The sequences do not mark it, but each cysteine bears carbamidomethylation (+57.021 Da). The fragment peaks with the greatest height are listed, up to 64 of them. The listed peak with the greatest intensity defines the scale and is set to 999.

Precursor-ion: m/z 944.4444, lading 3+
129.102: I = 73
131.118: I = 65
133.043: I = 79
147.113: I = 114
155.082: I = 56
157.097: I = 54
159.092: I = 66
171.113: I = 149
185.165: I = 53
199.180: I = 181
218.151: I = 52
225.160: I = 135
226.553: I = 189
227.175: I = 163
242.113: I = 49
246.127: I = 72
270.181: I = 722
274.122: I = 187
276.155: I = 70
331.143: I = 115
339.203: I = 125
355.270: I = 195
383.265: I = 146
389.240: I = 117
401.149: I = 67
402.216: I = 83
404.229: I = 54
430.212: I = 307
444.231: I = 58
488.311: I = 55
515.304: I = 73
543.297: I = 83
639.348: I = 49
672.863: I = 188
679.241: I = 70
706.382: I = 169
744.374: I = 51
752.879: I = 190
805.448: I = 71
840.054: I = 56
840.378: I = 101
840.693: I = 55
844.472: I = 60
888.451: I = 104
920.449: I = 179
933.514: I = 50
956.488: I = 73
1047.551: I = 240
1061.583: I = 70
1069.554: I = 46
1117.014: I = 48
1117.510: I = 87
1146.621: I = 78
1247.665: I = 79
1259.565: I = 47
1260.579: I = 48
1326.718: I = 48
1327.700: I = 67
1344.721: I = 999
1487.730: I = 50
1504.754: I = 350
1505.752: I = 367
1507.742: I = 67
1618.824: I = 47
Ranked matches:
* LLSPGMDYDPMRAQTAM(ox)YIEQWAK - low, 60%
* LLSPGMDYDPM(ox)RAQTAMYIEQWAK - very low, 25%
The site of the modification is ambiguous.
Species: Fervidobacterium pennivorans | Measured neutral mass: 2830.311 Da
Fragment assignments, assuming the first:
ion	m/z
y1-H2O	129.102
y1	147.113
imm W	159.092
a2	199.180
y2	218.151
b2	227.175
y3	404.229
y15-CH4SO(2+)	888.451
y15(2+)	920.449
y18(2+)	1117.014
y18(2+) isotope	1117.510
y21(2+)	1259.565

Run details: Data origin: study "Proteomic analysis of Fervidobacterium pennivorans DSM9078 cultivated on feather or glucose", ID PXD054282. In terms of species, the sample is from Fervidobacterium pennivorans DSM 9078. Experimental condition: strain: DSM 9078; genome: CP003260. Proteolysis: trypsin. The peptides were measured on Orbitrap Exploris 480.